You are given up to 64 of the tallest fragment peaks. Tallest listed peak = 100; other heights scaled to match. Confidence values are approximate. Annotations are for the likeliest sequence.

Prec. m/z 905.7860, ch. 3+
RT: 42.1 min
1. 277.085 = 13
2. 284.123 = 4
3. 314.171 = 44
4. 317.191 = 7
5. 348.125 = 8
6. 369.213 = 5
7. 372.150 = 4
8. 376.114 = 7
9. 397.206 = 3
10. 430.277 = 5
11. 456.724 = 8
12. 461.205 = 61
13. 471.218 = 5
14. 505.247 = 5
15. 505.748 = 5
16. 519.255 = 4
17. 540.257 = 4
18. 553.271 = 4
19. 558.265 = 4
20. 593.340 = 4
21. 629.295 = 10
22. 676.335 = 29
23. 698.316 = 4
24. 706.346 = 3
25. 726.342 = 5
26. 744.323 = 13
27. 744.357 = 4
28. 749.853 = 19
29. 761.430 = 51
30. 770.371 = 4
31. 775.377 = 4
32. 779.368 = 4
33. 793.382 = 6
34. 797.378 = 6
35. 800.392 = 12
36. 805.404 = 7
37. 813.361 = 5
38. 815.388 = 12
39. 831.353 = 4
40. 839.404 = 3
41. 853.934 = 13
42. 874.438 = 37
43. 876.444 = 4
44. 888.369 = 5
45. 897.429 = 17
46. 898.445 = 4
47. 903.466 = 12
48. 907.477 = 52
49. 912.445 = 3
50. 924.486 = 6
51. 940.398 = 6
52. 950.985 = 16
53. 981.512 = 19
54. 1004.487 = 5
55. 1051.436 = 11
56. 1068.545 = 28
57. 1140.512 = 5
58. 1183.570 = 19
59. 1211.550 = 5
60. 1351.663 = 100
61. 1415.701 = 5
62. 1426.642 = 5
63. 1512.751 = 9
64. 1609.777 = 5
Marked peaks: 471.218 b6+, 726.342 b9-H2O+, 744.357 b9+, 797.378 b10-H2O+, 805.404 y16++, 815.388 b10+, 853.934 y17++, 912.445 b11+, 950.985 y19++, 1004.487 y10+, 1415.701 y14+, 1512.751 y15+
Likeliest peptide: VDAGGASSVAPPPPPPTNVESGGEEVAVK
Certainty: 90%
Other contenders: -
Modifications: none; Elemental formula: C117H187N31O43; Precursor error: -1.4 ppm; Share of listed intensity explained: 11%; Cleavages seen: 9 of 28; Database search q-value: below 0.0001; Observed mass: 2714.336 Da
Probably co-isolated: LAEM(ox)PADSGYPAYLAAR [z=2] - 314.171 b3+, 317.191 y3+, 430.277 y4+, 461.205 b4+, 593.340 y5+, 629.295 b6+, 744.323 b7+, 761.430 y7+, 831.353 b8+, 924.486 y8+, 981.512 y9+, 1051.436 b10+, 1068.545 y10+, 1183.570 y11+, 1351.663 y13+

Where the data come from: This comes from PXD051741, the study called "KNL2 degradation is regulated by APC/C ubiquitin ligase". The sample comes from Arabidopsis thaliana. The sample: extract: IgG bead affinity purification, in-gel tryptic digest. Proteins were subjected to digestion with trypsin. Data were collected on maXis.